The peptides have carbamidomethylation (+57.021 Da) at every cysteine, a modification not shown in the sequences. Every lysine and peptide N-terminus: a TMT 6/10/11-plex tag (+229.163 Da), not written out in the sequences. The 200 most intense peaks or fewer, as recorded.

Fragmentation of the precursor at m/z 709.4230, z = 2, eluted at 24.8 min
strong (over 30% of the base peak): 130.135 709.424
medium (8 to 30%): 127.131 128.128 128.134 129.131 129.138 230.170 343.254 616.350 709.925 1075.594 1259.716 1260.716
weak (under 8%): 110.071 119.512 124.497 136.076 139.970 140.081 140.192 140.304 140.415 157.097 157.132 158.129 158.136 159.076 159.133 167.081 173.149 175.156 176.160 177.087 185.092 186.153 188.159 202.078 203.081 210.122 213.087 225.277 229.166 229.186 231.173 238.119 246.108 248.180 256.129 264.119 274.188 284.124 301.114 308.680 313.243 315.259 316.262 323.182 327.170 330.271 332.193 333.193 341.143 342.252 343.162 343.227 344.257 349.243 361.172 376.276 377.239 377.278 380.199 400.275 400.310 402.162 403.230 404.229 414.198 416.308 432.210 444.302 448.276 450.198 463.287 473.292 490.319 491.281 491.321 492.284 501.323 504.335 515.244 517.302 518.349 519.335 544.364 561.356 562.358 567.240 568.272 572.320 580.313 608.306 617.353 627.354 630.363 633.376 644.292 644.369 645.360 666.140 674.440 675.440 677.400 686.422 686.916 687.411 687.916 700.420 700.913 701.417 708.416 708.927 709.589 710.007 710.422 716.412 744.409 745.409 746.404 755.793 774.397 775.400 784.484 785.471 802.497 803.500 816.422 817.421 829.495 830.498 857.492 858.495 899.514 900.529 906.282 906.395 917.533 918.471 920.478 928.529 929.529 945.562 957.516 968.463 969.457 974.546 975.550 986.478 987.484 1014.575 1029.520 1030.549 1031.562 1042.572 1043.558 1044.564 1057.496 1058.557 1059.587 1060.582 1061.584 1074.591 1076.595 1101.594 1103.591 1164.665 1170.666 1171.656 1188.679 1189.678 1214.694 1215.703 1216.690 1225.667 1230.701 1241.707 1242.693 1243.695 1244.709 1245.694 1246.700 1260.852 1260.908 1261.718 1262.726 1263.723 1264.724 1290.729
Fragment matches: 376.276 y(1), 490.319 y(2), 561.356 y(3), 674.440 y(4), 802.497 y(5), 917.533 y(6), 974.546 y(7), 1075.594 y(8), 343.254 b(1), 444.302 b(2), 501.323 b(3), 616.350 b(4), 744.409 b(5), 857.492 b(6), 928.529 b(7), 1042.572 b(8), 473.292 y(2)-NH3, 785.471 y(5)-NH3, 899.514 y(6)-H2O, 957.516 y(7)-NH3, 1058.557 y(8)-NH3, 315.259 a(1), 416.308 a(2), 716.412 a(5), 829.495 a(6), 900.529 a(7), 1014.575 a(8), 700.420 p-H2O++, 700.913 p-NH3++, 709.424 p++, 159.076 internal-TG, 301.114 internal-GDQ, 402.162 internal-TGDQ, 414.198 internal-GDQL, 230.170 cleaved tag, 127.131 reporter ion, 128.128 reporter ion, 128.134 reporter ion, 129.131 reporter ion, 129.138 reporter ion, 130.135 reporter ion, 231.173 cleaved tag isotope, 316.262 a(1) isotope, 344.257 b(1) isotope, 377.278 y(1) isotope, 491.321 y(2) isotope, 562.358 y(3) isotope, 617.353 b(4) isotope, 675.440 y(4) isotope, 701.417 p-NH3++ isotope, 709.925 p++ isotope, 710.422 p++ 2nd isotope, 745.409 b(5) isotope, 803.500 y(5) isotope, 830.498 a(6) isotope, 858.495 b(6) isotope, 929.529 b(7) isotope, 975.550 y(7) isotope, 1076.595 y(8) isotope
ID: ITGDQLANK, probability 0.99
Modified residues: only the fixed ones
Calculated mass: 1416.8342 Da
Precursor mass error: -2.0 ppm
Observed mass: 1416.831 Da
Order not fixed by the main ion series: none

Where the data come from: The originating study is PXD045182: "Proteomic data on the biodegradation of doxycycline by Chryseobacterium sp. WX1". Species: Chryseobacterium sp. P567. Conditions of this sample: strain: WX1; material: cells; time: 24 h; medium: doxycycline degradation medium. Enzyme: trypsin. Note that the data were acquired on Orbitrap Exploris 480 with HCD fragmentation.